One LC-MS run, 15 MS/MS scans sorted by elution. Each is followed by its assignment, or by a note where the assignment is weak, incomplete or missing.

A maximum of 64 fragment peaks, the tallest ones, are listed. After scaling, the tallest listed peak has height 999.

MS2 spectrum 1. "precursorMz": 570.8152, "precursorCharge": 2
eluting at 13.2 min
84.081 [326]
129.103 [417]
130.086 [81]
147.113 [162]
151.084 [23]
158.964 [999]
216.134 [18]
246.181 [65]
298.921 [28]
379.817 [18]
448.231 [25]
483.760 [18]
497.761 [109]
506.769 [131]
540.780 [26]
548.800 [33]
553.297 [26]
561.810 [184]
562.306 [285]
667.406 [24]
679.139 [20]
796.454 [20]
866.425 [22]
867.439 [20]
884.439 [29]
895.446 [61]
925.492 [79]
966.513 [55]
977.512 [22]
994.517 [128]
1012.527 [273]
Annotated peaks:
ion	m/z
immonium K-17	84.081
y1-18	129.103
y1-17	130.086
y1	147.113
b2	216.134
y2	246.181
b8(2+)	448.231
b9(2+)	497.761
y9(2+)	506.769
precursor-18(2+)	561.810
precursor-17(2+)	562.306
y7	796.454
b8	895.446
y8	925.492
b9	994.517
y9	1012.527
Putative peptide: KSEEATKVVK with a sodium ion in place of a proton (+21.982 Da); the site is not settled 90%

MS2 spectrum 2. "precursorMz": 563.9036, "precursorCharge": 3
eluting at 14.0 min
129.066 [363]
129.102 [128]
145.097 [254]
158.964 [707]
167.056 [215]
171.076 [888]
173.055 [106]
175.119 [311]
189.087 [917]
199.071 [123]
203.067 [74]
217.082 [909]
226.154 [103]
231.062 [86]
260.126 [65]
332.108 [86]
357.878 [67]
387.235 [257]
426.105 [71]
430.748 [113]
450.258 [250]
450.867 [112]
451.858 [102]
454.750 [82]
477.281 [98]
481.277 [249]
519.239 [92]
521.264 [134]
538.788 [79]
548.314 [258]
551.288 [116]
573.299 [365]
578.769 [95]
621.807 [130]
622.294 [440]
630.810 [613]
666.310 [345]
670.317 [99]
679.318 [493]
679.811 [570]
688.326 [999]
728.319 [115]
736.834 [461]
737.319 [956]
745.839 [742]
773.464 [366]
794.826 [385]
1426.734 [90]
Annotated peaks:
ion	m/z
y1	175.119
a2	189.087
b2-18	199.071
internal DD-28	203.067
b2	217.082
internal PK	226.154
internal DD	231.062
b3	332.108
y7(2+)	387.235
y8(2+)	430.748
y4	477.281
y9(2+)	481.277
y10(2+)	538.788
y5	548.314
y11-98(2+)	573.299
y11(2+)	622.294
y12-98(2+)	630.810
y12(2+)	679.811
y13-98(2+)	688.326
y13-18(2+)	728.319
y13(2+)	737.319
y14-98(2+)	745.839
y7	773.464
y14(2+)	794.826
Putative peptide: TDDDS[Phospho]DTSPKASSKR 85%; or TDDDSDTS[Phospho]PKASSKR 10%
Mods: phosphorylation on S5 | Cleavages seen: 11 of 14

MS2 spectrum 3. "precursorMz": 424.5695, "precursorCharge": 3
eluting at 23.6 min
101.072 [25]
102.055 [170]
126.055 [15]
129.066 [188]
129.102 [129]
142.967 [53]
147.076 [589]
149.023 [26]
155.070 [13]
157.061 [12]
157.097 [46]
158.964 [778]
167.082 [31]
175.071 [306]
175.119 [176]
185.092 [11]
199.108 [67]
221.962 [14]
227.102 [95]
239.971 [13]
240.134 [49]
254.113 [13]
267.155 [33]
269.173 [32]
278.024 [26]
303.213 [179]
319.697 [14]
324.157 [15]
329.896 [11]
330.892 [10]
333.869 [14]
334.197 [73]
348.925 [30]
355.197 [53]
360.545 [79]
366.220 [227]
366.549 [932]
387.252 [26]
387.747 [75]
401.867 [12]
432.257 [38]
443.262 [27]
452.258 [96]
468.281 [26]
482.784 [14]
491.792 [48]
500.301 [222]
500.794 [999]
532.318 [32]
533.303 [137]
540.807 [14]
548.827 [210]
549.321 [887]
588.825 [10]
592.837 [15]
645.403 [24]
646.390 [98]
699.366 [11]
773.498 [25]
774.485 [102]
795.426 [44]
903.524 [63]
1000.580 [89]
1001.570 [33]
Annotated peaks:
ion	m/z
immonium E	102.055
a2	147.076
b2-18	157.061
internal SP-28	157.097
internal SP-18	167.082
b2	175.071
y1	175.119
internal SP	185.092
internal PE-28	199.108
internal PE	227.102
b3-18	254.113
y4(2+)	267.155
y2	303.213
internal PPE	324.157
y8(3+)	334.197
internal PEK	355.197
y9(3+)	366.549
y6(2+)	387.747
y3	432.257
y7-18(2+)	443.262
internal PEKI	468.281
y8-18(2+)	491.792
y8(2+)	500.794
y4	533.303
y9-17(2+)	540.807
y9(2+)	549.321
y10(2+)	592.837
y5	646.390
y6	774.485
y7	903.524
y8	1000.580
Putative peptide: SSPPEKITQ[Deamidated]KR 99%
Mods: deamidation on Q9 | Cleavages seen: 10 of 10

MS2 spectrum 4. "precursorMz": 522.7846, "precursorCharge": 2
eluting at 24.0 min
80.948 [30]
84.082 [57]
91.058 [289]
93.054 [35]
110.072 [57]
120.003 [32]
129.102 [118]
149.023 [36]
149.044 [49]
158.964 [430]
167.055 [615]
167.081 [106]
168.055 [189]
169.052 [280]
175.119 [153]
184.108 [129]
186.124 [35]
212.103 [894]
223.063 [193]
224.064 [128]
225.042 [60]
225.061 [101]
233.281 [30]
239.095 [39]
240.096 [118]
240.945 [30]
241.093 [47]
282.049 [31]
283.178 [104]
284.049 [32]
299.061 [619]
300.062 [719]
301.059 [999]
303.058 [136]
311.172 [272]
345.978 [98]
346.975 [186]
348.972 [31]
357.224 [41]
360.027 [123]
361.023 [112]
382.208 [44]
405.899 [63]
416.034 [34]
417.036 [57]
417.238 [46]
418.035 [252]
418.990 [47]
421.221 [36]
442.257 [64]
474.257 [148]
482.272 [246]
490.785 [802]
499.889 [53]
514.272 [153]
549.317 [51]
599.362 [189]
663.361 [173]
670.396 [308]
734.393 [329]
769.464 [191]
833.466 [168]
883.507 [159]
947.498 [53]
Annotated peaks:
ion	m/z
immonium K-17	84.082
y1	175.119
a2	184.108
b2	212.103
a3	283.178
b3	311.172
y3-64	357.224
b4	382.208
y7(2+)	417.238
y3	421.221
y8-64(2+)	442.257
y8(2+)	474.257
precursor-64(2+)	490.785
precursor-17(2+)	514.272
y4	549.317
y5-64	599.362
y5	663.361
y6-64	670.396
y6	734.393
y7-64	769.464
y7	833.466
y8-64	883.507
y8	947.498
Putative peptide: PNVANKVM[Oxidation]R 99%
Mods: oxidation on M8 | Cleavages seen: 7 of 8 | Cleavage: one end was not made by the enzyme

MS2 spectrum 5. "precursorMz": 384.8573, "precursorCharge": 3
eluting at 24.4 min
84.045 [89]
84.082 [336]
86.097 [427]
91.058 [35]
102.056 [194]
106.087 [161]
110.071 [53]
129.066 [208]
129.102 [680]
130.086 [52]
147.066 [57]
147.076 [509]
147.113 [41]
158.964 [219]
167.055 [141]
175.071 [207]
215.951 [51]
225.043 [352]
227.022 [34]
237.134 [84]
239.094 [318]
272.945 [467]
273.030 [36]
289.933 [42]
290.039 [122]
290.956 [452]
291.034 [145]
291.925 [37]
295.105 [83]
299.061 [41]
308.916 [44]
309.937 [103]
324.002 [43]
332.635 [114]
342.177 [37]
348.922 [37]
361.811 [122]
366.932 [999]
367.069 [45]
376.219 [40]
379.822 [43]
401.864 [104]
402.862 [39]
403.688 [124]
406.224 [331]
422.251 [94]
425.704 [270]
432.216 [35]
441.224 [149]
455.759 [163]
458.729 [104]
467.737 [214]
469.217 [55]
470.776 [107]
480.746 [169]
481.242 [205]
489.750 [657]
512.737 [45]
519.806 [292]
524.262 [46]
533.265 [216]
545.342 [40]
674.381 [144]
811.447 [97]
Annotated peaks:
ion	m/z
immonium Q-17	84.045
immonium K-17	84.082
immonium L/I	86.097
y1-18	129.102
y1-17	130.086
a2	147.076
y1	147.113
b2	175.071
b6(2+)	332.635
y3	376.219
y7-18(2+)	432.216
y7(2+)	441.224
y8-18(2+)	480.746
y8-17(2+)	481.242
y8(2+)	489.750
y9-18(2+)	524.262
y9(2+)	533.265
Putative peptide: SSPPEKITQK + a calcium ion in place of two protons (+37.947 Da) (site open) 90%

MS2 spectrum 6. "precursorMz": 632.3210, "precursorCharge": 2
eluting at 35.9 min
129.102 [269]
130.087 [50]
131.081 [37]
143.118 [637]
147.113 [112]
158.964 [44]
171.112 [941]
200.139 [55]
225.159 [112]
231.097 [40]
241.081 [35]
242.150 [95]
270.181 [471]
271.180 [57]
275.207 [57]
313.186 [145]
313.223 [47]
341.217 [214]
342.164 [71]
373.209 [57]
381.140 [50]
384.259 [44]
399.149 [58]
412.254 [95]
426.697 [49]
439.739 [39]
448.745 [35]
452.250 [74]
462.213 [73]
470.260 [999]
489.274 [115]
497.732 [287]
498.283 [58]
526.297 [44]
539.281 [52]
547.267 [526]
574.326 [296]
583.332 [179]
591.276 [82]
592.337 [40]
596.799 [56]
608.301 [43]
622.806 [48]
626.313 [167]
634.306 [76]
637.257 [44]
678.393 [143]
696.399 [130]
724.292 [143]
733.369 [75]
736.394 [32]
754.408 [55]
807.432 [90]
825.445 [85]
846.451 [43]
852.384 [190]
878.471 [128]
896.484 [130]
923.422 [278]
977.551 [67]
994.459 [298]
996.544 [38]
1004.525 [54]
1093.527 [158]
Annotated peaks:
ion	m/z
y1-18	129.102
y1-17	130.087
a2	143.118
y1	147.113
b2	171.112
internal AK	200.139
internal VAA	242.150
b3	270.181
a4	313.223
b4	341.217
y3	373.209
a5	384.259
b5	412.254
y7(2+)	426.697
y9-98(2+)	448.745
y4-18	452.250
y8(2+)	462.213
y4	470.260
y9(2+)	497.732
y10-98(2+)	498.283
y5-98	539.281
y10(2+)	547.267
precursor-98(2+)	583.332
y11(2+)	596.799
y6-98	626.313
y5	637.257
b8-98	696.399
y6	724.292
y7-98	754.408
y8-98	825.445
y7	852.384
y9-98	896.484
y8	923.422
y9	994.459
y10	1093.527
Putative peptide: AVVAAKSS[Phospho]PPEK 98%
Mods: phosphorylation on S8 | Cleavages seen: 10 of 11

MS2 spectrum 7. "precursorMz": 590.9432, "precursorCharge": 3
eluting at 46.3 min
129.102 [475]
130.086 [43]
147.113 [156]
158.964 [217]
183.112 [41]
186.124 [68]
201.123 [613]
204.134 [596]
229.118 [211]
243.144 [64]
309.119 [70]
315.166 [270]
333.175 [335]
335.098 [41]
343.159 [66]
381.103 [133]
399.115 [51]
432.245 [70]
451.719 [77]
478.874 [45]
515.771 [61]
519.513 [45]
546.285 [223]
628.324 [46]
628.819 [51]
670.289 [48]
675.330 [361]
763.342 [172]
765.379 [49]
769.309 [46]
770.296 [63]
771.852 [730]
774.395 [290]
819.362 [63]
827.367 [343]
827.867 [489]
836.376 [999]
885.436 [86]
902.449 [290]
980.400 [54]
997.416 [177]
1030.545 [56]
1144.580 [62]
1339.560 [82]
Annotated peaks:
ion	m/z
y1-18	129.102
y1-17	130.086
y1	147.113
y2-18	186.124
a2	201.123
y2	204.134
b2	229.118
a3	315.166
y3	333.175
b3	343.159
internal GDEN[Ammonia-loss]	399.115
y4	432.245
y9(2+)	515.771
y5	546.285
y11(2+)	628.819
b12(2+)	670.289
y6	675.330
y14-17(2+)	763.342
y14(2+)	771.852
y7	774.395
y15-18(2+)	827.367
y15-17(2+)	827.867
y15(2+)	836.376
y8-17	885.436
y8	902.449
b9-17	980.400
b9	997.416
y9	1030.545
b12	1339.560
Putative peptide: VENGDEN[Ammonia-loss]KQVENVEGK 45%; or VEN[Ammonia-loss]GDENKQVENVEGK 20%

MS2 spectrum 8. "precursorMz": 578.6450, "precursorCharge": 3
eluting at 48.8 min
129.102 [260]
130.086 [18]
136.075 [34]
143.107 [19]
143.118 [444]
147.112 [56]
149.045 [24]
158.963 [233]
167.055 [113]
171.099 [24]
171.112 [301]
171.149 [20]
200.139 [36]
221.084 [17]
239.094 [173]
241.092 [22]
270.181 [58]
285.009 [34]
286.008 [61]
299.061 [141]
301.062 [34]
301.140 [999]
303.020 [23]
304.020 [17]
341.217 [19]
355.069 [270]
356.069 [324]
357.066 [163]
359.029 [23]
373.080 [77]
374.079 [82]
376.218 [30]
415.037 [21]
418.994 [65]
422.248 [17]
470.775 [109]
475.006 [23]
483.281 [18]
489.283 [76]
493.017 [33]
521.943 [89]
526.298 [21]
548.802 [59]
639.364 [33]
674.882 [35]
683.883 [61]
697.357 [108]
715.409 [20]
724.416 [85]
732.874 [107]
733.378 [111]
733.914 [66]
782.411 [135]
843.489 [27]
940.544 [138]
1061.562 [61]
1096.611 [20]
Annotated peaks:
ion	m/z
y1-18	129.102
y1-17	130.086
a2	143.118
y1	147.112
b2	171.112
b3	270.181
b4	341.217
y3	376.218
y7(2+)	422.248
y8(2+)	470.775
y14(3+)	521.943
y10-98(2+)	548.802
y13-98(2+)	683.883
y12(2+)	697.357
y13(2+)	732.874
y13(2+) 13C	733.378
y14(2+)	782.411
y7	843.489
y8	940.544
Putative peptide: AVVAAKSS[Phospho]PPEKITQK 80%; or AVVAAKS[Phospho]SPPEKITQK 15%

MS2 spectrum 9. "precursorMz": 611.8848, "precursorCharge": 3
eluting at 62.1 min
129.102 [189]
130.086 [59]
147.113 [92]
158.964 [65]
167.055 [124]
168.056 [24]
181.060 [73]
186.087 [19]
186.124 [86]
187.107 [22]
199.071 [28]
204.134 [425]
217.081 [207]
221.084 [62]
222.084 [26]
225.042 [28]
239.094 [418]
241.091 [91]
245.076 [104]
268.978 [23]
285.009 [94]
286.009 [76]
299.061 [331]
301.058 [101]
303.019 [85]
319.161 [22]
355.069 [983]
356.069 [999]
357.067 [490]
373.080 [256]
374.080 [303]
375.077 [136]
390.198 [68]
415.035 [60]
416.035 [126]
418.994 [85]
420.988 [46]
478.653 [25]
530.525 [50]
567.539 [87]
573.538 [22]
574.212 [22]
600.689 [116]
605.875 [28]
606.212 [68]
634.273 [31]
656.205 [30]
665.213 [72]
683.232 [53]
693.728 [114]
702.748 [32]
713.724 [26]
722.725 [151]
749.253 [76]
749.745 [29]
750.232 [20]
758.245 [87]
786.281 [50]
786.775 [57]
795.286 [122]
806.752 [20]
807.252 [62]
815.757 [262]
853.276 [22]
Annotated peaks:
ion	m/z
y1-18	129.102
y1-17	130.086
y1	147.113
y2-18	186.124
y2-17	187.107
y2	204.134
a2	217.081
b2	245.076
y3	319.161
y4	390.198
y15(3+)	530.525
y16(3+)	573.538
precursor-18(3+)	605.875
precursor-17(3+)	606.212
y6	634.273
y13(2+)	702.748
y15-18(2+)	786.281
y15-17(2+)	786.775
y15(2+)	795.286
Putative peptide: DEGQAEATNMDEDADGK + a calcium ion in place of two protons (+37.947 Da) (site open) 40%

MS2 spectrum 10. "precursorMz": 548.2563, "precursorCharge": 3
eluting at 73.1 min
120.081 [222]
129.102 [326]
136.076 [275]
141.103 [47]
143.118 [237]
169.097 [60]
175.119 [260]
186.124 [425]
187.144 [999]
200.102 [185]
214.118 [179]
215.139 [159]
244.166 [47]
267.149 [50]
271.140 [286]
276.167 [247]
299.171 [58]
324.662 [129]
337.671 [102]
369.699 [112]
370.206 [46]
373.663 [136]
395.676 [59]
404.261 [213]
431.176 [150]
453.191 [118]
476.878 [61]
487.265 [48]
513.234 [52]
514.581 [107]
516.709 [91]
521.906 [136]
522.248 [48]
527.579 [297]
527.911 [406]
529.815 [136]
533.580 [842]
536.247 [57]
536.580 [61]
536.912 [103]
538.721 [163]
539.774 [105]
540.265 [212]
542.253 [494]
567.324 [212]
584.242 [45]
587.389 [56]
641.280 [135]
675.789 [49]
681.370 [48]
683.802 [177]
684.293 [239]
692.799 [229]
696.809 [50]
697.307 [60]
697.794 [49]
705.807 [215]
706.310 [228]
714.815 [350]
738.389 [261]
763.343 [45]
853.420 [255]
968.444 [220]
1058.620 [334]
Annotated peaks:
ion	m/z
immonium F	120.081
immonium Y	136.076
y1	175.119
a2	187.144
b2	215.139
y2	276.167
y6(2+)	369.699
b6(2+)	395.676
y3	404.261
b7(2+)	453.191
y11(3+)	476.878
b9(2+)	538.721
precursor-18(3+)	542.253
y4	567.324
y10(2+)	641.280
b11-17(2+)	675.789
y5	681.370
y11-18(2+)	705.807
y11-18(2+) 13C	706.310
y11(2+)	714.815
y6	738.389
y7	853.420
Putative peptide: TIFFKDDGNYKTR with a calcium ion in place of two protons (+37.947 Da) (unlocalised) 90%
Protein: Green fluorescent protein (GFP, P42212) | Position in protein: 97-109

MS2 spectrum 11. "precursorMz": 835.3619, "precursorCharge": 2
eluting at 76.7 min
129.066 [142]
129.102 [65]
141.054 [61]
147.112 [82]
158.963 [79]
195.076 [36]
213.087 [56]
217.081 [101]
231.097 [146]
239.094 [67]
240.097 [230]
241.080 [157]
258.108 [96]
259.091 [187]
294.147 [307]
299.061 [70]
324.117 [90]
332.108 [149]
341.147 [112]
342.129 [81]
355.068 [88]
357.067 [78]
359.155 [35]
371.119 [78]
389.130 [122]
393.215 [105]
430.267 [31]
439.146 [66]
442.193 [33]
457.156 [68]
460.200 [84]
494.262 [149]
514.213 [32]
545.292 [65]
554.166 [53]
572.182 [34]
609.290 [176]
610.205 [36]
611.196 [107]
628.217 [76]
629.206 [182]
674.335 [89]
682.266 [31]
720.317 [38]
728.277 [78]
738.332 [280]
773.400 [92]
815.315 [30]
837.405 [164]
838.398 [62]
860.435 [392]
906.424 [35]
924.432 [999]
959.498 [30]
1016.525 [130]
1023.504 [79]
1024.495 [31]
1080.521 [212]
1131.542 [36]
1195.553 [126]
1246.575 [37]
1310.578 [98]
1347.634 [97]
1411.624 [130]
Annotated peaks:
ion	m/z
y1-18	129.102
y1	147.112
internal TD	217.081
b2-18	240.097
b2-17	241.080
b2	258.108
y2	294.147
internal TDD	332.108
b3-18	341.147
b3-17	342.129
b3	359.155
internal TDDG	389.130
y3	393.215
y4-64	430.267
b4-17	457.156
y4	494.262
y5-64	545.292
b5-17	572.182
y5	609.290
b6-18	628.217
b6-17	629.206
y6-64	674.335
y6-18	720.317
b7-17	728.277
y6	738.332
y7-64	773.400
y7	837.405
y8-64	860.435
y8-18	906.424
y8	924.432
y9-64	959.498
y10-64	1016.525
y9	1023.504
y10	1080.521
y11	1195.553
y12-64	1246.575
y12	1310.578
y13	1411.624
Putative peptide: EQTDDGVSVEDTVM[Oxidation]K selected as M+1 50%; or EQ[Deamidated]TDDGVSVEDTVM[Oxidation]K 40%

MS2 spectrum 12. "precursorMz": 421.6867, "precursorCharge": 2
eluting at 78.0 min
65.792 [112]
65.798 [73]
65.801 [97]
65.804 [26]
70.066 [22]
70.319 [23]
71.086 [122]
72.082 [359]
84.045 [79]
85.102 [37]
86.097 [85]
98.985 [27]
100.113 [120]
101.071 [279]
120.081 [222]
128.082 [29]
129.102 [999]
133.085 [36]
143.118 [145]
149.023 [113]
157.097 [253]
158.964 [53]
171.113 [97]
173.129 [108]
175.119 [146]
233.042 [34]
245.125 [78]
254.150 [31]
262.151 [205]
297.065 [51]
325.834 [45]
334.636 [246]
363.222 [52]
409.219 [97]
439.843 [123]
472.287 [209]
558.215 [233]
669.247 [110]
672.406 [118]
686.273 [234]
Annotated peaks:
ion	m/z
immonium V	72.082
immonium Q-17	84.045
immonium Q	101.071
immonium F	120.081
a2	129.102
b2	157.097
y1	175.119
y2-17	245.125
y2	262.151
y5-18(2+)	334.636
y3	409.219
y4	558.215
y5-17	669.247
y5	686.273
Putative peptide: GVQC[+45.9877]FSR 90%
Protein: Green fluorescent protein (GFP, P42212) | Position in protein: 67-73

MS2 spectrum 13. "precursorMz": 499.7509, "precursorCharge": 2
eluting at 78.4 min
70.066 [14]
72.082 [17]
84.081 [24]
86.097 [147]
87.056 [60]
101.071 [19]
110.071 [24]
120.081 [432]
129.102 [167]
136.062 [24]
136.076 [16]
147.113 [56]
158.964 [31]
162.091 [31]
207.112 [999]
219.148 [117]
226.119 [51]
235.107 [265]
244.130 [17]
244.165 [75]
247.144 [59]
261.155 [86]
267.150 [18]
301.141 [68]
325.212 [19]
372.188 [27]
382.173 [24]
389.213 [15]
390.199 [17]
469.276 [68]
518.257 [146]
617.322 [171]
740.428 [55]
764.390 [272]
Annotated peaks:
ion	m/z
immonium V	72.082
immonium K-17	84.081
immonium N	87.056
immonium Q	101.071
immonium F	120.081
y1-18	129.102
y1	147.113
a2	207.112
internal FV-28	219.148
b2	235.107
y2-17	244.130
internal FV	247.144
y2	261.155
y3-17	372.188
b3	382.173
y3	389.213
y4	518.257
y5	617.322
y6	764.390
Putative peptide: SFFVQ[Deamidated]QNK 75%; or SFFVQQ[Deamidated]NK 25%
Protein: Large ribosomal subunit protein bL32c (rpl32, P61847) | Position in protein: 45-52

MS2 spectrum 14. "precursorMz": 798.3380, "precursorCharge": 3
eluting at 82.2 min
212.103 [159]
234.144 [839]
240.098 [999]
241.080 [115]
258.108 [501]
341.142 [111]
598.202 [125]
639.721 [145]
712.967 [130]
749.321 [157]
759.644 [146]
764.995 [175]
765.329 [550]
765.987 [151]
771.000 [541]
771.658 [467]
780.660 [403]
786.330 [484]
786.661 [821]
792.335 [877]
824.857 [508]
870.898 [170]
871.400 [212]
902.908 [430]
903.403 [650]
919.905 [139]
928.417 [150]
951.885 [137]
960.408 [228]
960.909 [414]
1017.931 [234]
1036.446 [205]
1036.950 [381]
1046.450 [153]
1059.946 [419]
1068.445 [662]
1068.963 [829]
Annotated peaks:
ion	m/z
y2	234.144
b2-18	240.098
b2-17	241.080
b2	258.108
b3-18	341.142
precursor-18(3+)	792.335
y14(2+)	824.857
y16-64(2+)	870.898
y7	871.400
y16(2+)	902.908
y16(2+) 13C	903.403
y17-64(2+)	928.417
y17-17(2+)	951.885
y17(2+)	960.408
y17(2+) 13C	960.909
y18(2+)	1017.931
y19-64(2+)	1036.446
y19-64(2+) 13C	1036.950
y19-17(2+)	1059.946
y19(2+)	1068.445
Putative peptide: EQTDDGVSVEDTVM[Oxidation]KENVESK + a calcium ion in place of two protons (+37.947 Da) (site open) 40%

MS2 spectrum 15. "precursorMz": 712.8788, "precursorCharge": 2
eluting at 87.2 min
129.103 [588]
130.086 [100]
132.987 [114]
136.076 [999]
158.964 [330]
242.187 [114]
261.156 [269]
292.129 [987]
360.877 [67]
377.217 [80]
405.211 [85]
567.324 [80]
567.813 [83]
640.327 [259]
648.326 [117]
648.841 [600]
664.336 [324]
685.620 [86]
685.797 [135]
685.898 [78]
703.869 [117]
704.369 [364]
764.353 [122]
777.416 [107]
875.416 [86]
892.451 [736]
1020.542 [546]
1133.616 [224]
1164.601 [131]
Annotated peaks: no ion series assigned
Putative peptide: none found

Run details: In terms of species, the sample is from Arabidopsis thaliana. The study asks how GSK3 (ASKβ/AtSK31)-mediated phosphorylation of the chromatin protein DEK3 at T313 changes nuclear DEK3 protein complexes in Arabidopsis. GFP immunoprecipitations from cross-linked nuclear extracts of seedlings expressing wild-type DEK3-GFP, phospho-null T313A or phospho-mimic T313D DEK3-GFP were compared with untagged Col-0 controls, in three batches. Sample details: material: seedling nuclei; time: 10 days old; genotype: DEK3 T313D-GFP (phospho-mimic); treatment: GFP immunoprecipitation; extract: anti-GFP pull-down of cross-linked nuclear extract. Protease for the digest: trypsin. Note that the data were acquired on Q Exactive with HCD fragmentation.